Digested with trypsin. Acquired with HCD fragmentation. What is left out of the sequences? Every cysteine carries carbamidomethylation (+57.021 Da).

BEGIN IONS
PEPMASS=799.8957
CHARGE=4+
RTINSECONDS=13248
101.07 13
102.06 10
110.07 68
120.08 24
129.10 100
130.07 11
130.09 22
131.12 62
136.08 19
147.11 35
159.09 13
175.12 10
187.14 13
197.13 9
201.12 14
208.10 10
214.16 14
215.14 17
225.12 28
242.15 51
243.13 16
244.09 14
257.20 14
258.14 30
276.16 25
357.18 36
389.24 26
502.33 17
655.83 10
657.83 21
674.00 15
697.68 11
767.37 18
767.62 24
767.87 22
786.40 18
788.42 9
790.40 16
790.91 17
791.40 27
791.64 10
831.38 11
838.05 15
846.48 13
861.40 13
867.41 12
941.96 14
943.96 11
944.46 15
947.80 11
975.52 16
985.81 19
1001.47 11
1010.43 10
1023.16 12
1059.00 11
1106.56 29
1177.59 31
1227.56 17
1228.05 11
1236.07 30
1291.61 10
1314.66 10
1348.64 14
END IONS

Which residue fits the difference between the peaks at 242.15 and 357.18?
The two peaks differ by 115.03; this matches aspartate (D), residue mass 115.03.

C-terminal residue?
K (lysine).

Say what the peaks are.
147.11: y1 +K
276.16: y2 +E
389.24: y3 +L
502.33: y4 +L
846.48: y7 +CAL
975.52: y8 +E
1106.56: y9 +M
1177.59: y10 +A
1314.66: y11 +H
657.83: y11++
786.40: y14++ +SGL
943.96: y16++ +WE
1001.47: y17++ +D
1059.00: y18++ +D
1236.07: y21++ +PEQ
985.81: y25+++
242.15: b2 +LQ
357.18: b3 +D
655.83: b11++
941.96: b16++
674.00: b17+++ +H
697.68: b18+++ +A
1291.61: b22++
861.40: b22+++
129.10: y1-H2O
130.09: y1-NH3
258.14: y2-H2O
1227.56: y21-NH3++
225.12: b2-NH3
214.16: a2
215.14: int(LE-CO)
243.13: int(LE)
244.09: int(QD)
257.20: int(KK)
101.07: imm(Q)
102.06: imm(E)
110.07: imm(H)
159.09: imm(W)
944.46: y16++ iso1

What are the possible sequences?
* LQDIKKPEQDDWESGLHAMECALLLEK [very high]

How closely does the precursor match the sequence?
m/z (calc) = 799.8968; error = -1.4 ppm.